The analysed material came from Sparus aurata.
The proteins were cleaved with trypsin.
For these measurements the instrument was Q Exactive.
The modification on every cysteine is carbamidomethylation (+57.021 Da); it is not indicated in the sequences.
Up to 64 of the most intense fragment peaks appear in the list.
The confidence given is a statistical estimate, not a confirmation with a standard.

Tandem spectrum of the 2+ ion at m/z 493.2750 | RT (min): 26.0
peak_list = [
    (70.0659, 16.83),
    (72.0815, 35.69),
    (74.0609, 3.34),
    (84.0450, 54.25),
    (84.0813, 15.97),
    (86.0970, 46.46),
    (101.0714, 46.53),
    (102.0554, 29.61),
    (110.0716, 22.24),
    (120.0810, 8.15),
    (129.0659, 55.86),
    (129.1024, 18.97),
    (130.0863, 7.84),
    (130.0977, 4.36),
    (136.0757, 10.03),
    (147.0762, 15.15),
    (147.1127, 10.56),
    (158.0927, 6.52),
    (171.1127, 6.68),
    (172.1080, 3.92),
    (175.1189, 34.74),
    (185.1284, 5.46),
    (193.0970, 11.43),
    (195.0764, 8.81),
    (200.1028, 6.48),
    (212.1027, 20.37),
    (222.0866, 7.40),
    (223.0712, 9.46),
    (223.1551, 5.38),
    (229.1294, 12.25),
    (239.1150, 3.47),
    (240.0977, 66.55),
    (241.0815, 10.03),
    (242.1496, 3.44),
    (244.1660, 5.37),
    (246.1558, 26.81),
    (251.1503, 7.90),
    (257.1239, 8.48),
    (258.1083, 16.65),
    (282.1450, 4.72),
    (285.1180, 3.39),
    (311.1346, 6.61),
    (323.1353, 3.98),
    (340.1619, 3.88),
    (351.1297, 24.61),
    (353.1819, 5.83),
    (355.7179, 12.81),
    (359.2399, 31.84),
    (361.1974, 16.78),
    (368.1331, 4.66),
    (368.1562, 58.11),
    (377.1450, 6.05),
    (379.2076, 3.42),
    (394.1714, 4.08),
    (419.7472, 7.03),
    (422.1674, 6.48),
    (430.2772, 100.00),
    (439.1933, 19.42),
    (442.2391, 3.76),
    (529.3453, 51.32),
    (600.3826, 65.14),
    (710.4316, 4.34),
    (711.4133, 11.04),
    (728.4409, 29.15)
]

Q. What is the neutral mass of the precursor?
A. Result 984.535 Da; calc: (m/z − 1.00728) × 2.

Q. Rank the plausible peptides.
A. EQQAVALAR (99%)

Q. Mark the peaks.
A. 175.1189 -> y1; 246.1558 -> y2; 359.2399 -> y3; 430.2772 -> y4; 529.3453 -> y5; 600.3826 -> y6; 728.4409 -> y7; 258.1083 -> b2; 158.0927 -> y1-NH3; 229.1294 -> y2-NH3; 711.4133 -> y7-NH3; 240.0977 -> b2-H2O; 241.0815 -> b2-NH3; 368.1562 -> b3-H2O; 439.1933 -> b4-H2O; 102.0554 -> a1; 171.1127 -> int. AV; 172.1080 -> int. QA-CO; 185.1284 -> int. AL; 200.1028 -> int. QA; 242.1496 -> int. AVA; 257.1239 -> int. QQ; 72.0815 -> imm(V); 84.0450 -> imm(E-H2O); 86.0970 -> imm(L/I); 101.0714 -> imm(Q)